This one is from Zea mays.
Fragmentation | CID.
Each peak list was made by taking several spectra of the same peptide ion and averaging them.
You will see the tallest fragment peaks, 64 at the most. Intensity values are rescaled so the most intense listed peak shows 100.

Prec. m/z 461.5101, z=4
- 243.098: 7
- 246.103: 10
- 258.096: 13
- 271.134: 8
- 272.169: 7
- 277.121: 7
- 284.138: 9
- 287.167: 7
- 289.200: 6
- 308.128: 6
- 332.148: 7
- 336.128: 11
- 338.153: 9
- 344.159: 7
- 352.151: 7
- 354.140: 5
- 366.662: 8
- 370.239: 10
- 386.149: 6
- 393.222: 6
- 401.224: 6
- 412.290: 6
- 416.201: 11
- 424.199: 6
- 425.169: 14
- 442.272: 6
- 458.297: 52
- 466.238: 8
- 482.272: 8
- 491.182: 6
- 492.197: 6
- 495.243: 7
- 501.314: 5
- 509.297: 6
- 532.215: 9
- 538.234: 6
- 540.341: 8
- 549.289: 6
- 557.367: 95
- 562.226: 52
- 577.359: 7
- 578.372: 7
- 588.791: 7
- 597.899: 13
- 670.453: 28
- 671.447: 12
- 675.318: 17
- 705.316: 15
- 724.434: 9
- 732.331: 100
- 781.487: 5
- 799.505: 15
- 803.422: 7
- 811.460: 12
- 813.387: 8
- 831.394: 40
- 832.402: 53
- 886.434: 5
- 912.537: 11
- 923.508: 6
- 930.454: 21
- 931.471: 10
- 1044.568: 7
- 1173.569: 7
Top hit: HHESALGVVNQ[Deamidated]LVAVLR 75%; or HHESALGVVN[Deamidated]QLVAVLR 20%
Positional isomers that this scan does not fully resolve.
Peak assignments under the best match:
- 243.098: 7 ?
- 246.103: 10 b4++
- 258.096: 13 ?
- 271.134: 8 ?
- 272.169: 7 ?
- 277.121: 7 ?
- 284.138: 9 ?
- 287.167: 7 ?
- 289.200: 6 ?
- 308.128: 6 ?
- 332.148: 7 ?
- 336.128: 11 int. HES-H2O
- 338.153: 9 b6++
- 344.159: 7 ?
- 352.151: 7 ?
- 354.140: 5 int. HES
- 366.662: 8 b7++
- 370.239: 10 y3-NH3+
- 386.149: 6 b3-H2O+
- 393.222: 6 ?
- 401.224: 6 ?
- 412.290: 6 ?
- 416.201: 11 b8++
- 424.199: 6 ?
- 425.169: 14 int. HESA
- 442.272: 6 ?
- 458.297: 52 y4+
- 466.238: 8 ?
- 482.272: 8 ?
- 491.182: 6 b4+
- 492.197: 6 ?
- 495.243: 7 ?
- 501.314: 5 ?
- 509.297: 6 ?
- 532.215: 9 ?
- 538.234: 6 ?
- 540.341: 8 y5-NH3+
- 549.289: 6 ?
- 557.367: 95 y5+
- 562.226: 52 b5+
- 577.359: 7 ?
- 578.372: 7 ?
- 588.791: 7 ?
- 597.899: 13 ?
- 670.453: 28 y6+
- 671.447: 12 y6+ 13C
- 675.318: 17 b6+
- 705.316: 15 ?
- 724.434: 9 ?
- 732.331: 100 b7+
- 781.487: 5 ?
- 799.505: 15 y7+
- 803.422: 7 ?
- 811.460: 12 ?
- 813.387: 8 b8-H2O+
- 831.394: 40 b8+
- 832.402: 53 ?
- 886.434: 5 ?
- 912.537: 11 ?
- 923.508: 6 ?
- 930.454: 21 b9+
- 931.471: 10 b9+ 13C
- 1044.568: 7 ?
- 1173.569: 7 b11+